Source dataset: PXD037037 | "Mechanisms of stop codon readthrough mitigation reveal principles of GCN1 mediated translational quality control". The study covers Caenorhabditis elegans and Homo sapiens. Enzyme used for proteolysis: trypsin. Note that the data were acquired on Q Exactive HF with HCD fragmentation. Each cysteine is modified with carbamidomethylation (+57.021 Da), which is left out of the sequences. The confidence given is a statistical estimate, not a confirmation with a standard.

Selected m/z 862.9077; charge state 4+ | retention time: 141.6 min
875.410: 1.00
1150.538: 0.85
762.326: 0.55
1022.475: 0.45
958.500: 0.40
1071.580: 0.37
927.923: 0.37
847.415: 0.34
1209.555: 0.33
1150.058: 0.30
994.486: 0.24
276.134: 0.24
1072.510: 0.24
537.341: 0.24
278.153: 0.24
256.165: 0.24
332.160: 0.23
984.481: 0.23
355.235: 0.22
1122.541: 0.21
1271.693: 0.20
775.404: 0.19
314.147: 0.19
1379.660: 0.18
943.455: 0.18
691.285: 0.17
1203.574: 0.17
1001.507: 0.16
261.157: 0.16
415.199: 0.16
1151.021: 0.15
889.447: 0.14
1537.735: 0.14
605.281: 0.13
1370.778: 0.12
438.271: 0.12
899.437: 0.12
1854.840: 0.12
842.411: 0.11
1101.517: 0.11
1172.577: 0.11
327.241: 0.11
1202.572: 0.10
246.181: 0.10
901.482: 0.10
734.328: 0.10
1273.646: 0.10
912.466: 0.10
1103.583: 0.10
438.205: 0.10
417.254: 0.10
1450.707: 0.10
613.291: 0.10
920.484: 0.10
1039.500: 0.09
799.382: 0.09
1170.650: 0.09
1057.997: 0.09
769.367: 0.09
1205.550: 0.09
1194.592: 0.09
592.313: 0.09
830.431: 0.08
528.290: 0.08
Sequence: no reliable match
Observed mass: 3447.602 Da